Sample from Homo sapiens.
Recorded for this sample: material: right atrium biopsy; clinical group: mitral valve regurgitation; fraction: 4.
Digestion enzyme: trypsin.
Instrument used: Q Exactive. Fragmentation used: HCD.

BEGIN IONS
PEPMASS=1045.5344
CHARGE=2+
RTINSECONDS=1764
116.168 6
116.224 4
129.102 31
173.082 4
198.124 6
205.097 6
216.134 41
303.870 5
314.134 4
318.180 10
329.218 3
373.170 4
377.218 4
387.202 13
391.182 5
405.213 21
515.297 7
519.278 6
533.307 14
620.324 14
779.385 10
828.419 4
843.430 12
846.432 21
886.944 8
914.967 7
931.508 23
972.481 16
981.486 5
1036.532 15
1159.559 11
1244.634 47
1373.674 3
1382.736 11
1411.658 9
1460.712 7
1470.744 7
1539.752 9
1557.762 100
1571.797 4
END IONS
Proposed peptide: FGLSKPSEPSEPTITKEDK
Conf.: 99%
Precursor error: -1.8 ppm | Matched intensity: 92% | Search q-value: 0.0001 | Protein: Titin (TTN, Q8WZ42) | Position in protein: 32127-32145 | Taxon: Homo sapiens | Observed mass: 2089.054 Da | Order taken from the database: F1-G2, P9-E11, P12-I14
Peak annotations:
ion	m/z
y3	391.182
y4	519.278
y5	620.324
y8	931.508
y11	1244.634
y12	1373.674
y13	1460.712
y14	1557.762
y14^2	779.385
y15^2	843.430
y16^2	886.944
b2	205.097
b3	318.180
b4	405.213
b5	533.307
b8	846.432
b11	1159.559
b14	1470.744
b15	1571.797
b17^2	914.967
b18^2	972.481
y1-18	129.102
y3-18	373.170
y14-18	1539.752
b4-18	387.202
b5-18	515.297
b8-18	828.419
a4	377.218
p-18^2	1036.532
internal SK-18	198.124
internal SK	216.134
internal PSE	314.134
internal LSK	329.218